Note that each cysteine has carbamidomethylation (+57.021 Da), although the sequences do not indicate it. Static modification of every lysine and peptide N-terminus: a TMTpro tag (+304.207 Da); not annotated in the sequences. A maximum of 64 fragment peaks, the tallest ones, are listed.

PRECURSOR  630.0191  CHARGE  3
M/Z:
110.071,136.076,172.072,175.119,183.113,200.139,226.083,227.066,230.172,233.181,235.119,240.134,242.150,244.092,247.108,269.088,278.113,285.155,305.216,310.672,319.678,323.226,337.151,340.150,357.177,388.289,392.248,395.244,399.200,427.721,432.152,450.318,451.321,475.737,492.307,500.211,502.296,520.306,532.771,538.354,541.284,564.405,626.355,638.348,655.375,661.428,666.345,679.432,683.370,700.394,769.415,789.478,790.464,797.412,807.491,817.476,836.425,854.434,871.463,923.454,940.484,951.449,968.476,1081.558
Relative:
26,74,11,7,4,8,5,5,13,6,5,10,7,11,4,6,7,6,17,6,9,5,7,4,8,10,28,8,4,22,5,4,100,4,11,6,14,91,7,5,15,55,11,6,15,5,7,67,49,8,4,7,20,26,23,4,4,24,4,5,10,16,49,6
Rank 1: SQYNGNLQDLK (99%)
Mods: only the fixed ones; Theoretical neutral mass: 1887.0347 Da; Precursor mass error: +0.4 ppm; Explained intensity: 76%; Cleavages seen: 10 of 10; Taxon: Homo sapiens; Order not fixed by the main ion series: none
Peak annotations: immonium Y at 136.076; internal-NG at 172.072; internal-LQ at 242.150; internal-QD at 244.092; internal-YN at 278.113; internal-GNL at 285.155; tag ion at 305.216; internal-LQD at 357.177; b1 at 392.248; y4-H2O^2 at 395.244; internal-NGNL at 399.200; y1 at 451.321; a2 at 492.307; b2-H2O at 502.296; b2 at 520.306; y2 at 564.405; a3 at 655.375; y3-H2O at 661.428; b3-NH3 at 666.345; y3 at 679.432; b3 at 683.370; a4 at 769.415; y4-H2O at 789.478; y4-NH3 at 790.464; b4 at 797.412; y4 at 807.491; b5-H2O at 836.425; b5 at 854.434; a6 at 940.484; b6-NH3 at 951.449; b6 at 968.476; b7 at 1081.558

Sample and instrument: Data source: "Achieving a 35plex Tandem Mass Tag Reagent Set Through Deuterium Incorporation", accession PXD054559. Sample from Homo sapiens. Digest: trypsin. Acquired with HCD fragmentation.